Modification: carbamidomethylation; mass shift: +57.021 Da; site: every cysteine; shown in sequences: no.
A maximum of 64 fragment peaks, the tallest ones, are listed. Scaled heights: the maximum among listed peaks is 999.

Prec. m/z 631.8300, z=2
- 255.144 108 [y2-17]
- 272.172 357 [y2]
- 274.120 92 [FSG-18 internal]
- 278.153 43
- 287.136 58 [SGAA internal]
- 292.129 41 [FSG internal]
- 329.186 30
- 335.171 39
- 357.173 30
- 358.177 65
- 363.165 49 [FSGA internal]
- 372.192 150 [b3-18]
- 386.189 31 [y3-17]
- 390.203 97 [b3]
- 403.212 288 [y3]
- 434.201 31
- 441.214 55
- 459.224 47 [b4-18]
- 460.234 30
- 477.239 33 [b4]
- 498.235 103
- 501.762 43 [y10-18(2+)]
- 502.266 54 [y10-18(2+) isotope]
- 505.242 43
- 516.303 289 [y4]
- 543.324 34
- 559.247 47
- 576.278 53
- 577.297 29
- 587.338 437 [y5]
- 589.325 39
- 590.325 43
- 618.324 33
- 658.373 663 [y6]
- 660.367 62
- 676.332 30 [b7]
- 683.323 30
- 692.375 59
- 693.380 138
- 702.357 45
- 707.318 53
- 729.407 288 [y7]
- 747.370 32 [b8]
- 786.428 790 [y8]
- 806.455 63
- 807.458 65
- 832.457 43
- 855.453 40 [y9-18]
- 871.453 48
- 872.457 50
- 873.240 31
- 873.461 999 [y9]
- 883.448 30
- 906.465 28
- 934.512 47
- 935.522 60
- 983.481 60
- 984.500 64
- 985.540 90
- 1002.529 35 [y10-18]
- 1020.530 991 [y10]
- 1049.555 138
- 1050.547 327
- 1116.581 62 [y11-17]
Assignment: EIFSGAAALMPR
Probability: 0.99
Mods: none
Chemical formula: C56H91N15O16S
Theoretical neutral mass: 1261.6489 Da
Protein match: TPR domain protein (MXAN_2435, Q1D9L8)
Protein positions: 47-58
Protein's organism: Myxococcus xanthus
Neutral mass: 1261.645 Da

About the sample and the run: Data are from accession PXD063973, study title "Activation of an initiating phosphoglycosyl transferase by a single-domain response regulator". Sample source (organism): Myxococcus xanthus DK 1622. The digestion used trypsin. Run on Orbitrap Exploris 480, fragmented with HCD.